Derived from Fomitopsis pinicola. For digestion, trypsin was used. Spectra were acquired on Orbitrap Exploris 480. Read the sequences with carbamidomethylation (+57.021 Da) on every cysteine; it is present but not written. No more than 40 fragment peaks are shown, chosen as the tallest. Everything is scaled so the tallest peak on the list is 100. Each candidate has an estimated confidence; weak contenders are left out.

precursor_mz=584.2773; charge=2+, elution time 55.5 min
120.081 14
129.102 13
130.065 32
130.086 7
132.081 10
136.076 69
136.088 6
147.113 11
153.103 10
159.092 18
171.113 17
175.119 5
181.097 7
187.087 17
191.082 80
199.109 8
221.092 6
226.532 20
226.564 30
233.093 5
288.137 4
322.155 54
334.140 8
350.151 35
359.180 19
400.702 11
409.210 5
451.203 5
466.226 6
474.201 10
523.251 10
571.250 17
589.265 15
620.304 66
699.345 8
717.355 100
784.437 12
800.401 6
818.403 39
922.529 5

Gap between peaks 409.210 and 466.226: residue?
Observed 57.016, residue mass 57.021, matched to glycine (G).

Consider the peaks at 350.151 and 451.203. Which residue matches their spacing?
The residue mass of threonine (T) is 101.048, which matches the gap of 101.052.

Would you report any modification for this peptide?
No modifications to list.

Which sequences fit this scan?
1. YWTPPGGFDK | 0.99

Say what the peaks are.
[(120.081, "imm(F)"), (129.102, "y1-H2O+"), (130.086, "y1-NH3+"), (136.076, "imm(Y)"), (147.113, "y1+"), (159.092, "imm(W)"), (171.113, "internal TP-CO"), (181.097, "internal TP-H2O"), (199.109, "internal TP"), (288.137, "internal WT"), (322.155, "a2+"), (350.151, "b2+"), (359.180, "y7++"), (400.702, "y8-H2O++"), (409.210, "y3+"), (451.203, "b3+"), (466.226, "y4+"), (474.201, "internal PGGFD"), (523.251, "y5+"), (571.250, "internal PPGGFD"), (620.304, "y6+"), (699.345, "y7-H2O+"), (717.355, "y7+"), (800.401, "y8-H2O+"), (818.403, "y8+")]